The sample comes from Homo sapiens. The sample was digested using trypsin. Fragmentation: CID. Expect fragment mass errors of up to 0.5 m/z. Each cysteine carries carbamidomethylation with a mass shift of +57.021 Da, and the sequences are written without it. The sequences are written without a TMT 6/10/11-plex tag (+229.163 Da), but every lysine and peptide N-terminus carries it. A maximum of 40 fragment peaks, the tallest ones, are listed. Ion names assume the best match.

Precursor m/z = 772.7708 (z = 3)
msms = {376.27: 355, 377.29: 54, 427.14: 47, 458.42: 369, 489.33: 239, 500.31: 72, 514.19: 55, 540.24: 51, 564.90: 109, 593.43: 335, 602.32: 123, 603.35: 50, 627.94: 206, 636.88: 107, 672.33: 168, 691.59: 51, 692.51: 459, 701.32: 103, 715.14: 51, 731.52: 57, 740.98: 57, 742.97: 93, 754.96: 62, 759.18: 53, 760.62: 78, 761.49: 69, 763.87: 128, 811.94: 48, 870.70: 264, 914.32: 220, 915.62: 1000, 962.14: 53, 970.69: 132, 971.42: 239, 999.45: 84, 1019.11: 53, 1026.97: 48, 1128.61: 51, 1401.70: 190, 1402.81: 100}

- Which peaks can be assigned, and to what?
  376.27 y1
489.33 y2
602.32 y3
731.52 y4
915.62 y6
458.42 y6++
672.33 b4
999.45 b7
1128.61 b8
564.90 b8++
593.43 b9++
636.88 b10++
1401.70 b11
701.32 b11++
914.32 b15++
627.94 b10-H2O++
692.51 b11-H2O++
740.98 b12-H2O++
962.14 b16-H2O++
870.70 b6 or y14-H2O++
971.42 b16++ or a7
377.29 y1 isotope
603.35 y3 isotope
1402.81 b11 isotope

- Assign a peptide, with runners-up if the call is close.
  SELIVVEEGSEPSELIK (high, 99%)

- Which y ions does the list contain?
  y1, y2, y3, y4 and y6.

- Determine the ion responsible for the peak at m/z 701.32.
  Ion: b11++. m/z: 701.32. Corresponds to the first 11 residues (SELIVVEEGSE), charge 2+.

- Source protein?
  Scinderin (SCIN, Q9Y6U3), residues 206 to 222.